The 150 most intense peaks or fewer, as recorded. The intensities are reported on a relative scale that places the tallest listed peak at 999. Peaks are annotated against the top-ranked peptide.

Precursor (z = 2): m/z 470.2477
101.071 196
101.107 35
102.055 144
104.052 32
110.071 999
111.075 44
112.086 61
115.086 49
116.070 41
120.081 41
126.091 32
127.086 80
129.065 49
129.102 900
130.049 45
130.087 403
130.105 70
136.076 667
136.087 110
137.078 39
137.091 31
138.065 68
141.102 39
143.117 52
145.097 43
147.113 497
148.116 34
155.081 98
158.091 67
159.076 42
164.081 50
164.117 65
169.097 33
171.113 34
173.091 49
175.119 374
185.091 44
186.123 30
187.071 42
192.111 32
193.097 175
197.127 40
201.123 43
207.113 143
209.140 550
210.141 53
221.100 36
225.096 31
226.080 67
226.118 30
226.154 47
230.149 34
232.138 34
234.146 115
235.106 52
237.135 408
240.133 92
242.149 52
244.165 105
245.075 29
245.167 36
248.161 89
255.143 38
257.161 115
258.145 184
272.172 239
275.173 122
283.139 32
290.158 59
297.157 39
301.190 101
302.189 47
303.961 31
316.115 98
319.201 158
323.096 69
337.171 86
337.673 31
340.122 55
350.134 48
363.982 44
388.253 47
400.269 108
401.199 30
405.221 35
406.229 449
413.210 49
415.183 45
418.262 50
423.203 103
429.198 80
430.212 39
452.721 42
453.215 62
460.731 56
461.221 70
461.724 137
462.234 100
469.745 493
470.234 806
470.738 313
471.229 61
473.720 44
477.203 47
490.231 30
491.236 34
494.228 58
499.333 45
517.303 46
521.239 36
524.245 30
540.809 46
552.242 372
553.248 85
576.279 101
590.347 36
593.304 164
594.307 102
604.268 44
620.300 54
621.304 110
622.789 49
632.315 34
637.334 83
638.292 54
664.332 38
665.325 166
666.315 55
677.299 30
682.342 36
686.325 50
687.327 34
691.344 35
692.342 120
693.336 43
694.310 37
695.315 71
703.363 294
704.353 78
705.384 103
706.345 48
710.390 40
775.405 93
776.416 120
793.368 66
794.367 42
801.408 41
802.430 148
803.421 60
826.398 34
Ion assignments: 147.113: y1 +K, 275.173: y2 +Q, 388.253: y3 +I, 517.303: y4 +E, 703.363: y6 +AD, 802.430: y7 +V, 237.135: b2 +HV, 423.203: b4 +AD, 552.242: b5 +E, 665.325: b6 +I, 129.102: y1-H2O, 130.087: y1-NH3, 257.161: y2-H2O, 258.145: y2-NH3, 290.158: b3-H2O, 209.140: a2, 524.245: a5, 637.334: a6, 316.115: internal ADE, 415.183: internal VADE, 429.198: internal ADEI, 101.071: Q immonium, 101.107: K immonium, 102.055: E immonium, 110.071: H immonium, 111.075: H immonium iso1, 130.105: y1-H2O iso1, 148.116: y1 iso1, 210.141: a2 iso1, 553.248: b5 iso1
Plausible peptides:
- HVADEIQK, probability 99%
Chemical formula: C40H66N12O14
Mass error: -1.4 ppm
Matched intensity: 39%
Backbone bonds with an ion: 6 of 7
Neutral mass: 938.481 Da

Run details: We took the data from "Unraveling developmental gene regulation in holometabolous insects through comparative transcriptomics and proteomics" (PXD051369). The sample analysed here came from Bombyx mori. Protease: trypsin. MS/MS on Orbitrap Exploris 480, fragmentation by HCD.